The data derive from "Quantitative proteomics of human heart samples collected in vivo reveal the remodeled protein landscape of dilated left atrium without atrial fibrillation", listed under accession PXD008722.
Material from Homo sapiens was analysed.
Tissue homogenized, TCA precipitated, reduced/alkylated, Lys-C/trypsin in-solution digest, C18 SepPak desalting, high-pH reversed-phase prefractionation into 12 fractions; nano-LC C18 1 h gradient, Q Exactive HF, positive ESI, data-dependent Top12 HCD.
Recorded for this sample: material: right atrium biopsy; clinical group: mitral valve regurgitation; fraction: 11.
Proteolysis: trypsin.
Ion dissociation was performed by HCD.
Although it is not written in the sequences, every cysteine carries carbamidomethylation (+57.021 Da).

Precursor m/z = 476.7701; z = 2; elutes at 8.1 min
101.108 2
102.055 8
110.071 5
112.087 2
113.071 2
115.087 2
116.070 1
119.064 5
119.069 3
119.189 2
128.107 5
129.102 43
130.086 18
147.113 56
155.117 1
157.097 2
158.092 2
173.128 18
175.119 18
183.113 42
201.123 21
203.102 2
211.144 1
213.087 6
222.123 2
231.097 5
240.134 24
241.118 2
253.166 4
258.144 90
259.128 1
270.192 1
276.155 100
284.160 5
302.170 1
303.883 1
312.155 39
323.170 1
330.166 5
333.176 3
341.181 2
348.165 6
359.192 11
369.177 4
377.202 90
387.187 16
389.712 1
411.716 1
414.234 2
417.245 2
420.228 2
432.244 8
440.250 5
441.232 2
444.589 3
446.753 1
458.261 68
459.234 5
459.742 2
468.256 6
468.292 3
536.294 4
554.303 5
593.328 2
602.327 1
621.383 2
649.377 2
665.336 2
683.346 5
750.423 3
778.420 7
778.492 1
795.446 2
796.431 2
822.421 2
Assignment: LREHLER
How sure: good
Chemical formula: C40H69N15O12; Explained intensity: 10%; Cleavages seen: 6 of 6
Peak annotations:
102.055: immonium E
110.071: immonium H
112.087: immonium R-NH3
158.092: y1-NH3
175.119: y1
253.166: b2-NH3
270.192: b2
389.712: b6++
411.716: y6-NH3++
417.245: y3
420.228: y6++
468.256: parent-NH3++
536.294: b4
554.303: y4
621.383: a5
649.377: b5
665.336: y5-H2O
683.346: y5
750.423: a6
778.420: b6
822.421: y6-NH3